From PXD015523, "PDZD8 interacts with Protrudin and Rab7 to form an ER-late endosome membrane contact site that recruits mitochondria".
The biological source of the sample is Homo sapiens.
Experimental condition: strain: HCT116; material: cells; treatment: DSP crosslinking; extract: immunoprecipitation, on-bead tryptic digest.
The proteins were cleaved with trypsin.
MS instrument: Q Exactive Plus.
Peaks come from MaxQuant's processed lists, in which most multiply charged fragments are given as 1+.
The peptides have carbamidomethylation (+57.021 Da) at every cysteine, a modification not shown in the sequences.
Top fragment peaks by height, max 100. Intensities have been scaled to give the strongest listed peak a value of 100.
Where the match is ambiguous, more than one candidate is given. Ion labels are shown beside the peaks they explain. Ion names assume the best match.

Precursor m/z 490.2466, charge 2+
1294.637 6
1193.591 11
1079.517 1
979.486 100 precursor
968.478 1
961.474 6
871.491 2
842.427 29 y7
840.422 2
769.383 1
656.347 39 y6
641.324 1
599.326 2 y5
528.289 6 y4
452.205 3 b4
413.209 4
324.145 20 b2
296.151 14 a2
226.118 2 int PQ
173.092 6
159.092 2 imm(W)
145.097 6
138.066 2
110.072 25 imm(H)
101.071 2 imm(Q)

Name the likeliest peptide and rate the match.
HWGAPQQR (99%)

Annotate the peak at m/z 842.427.
The identity of the m/z 842.427 peak is y7: the last 7 residues (WGAPQQR), charge 1+.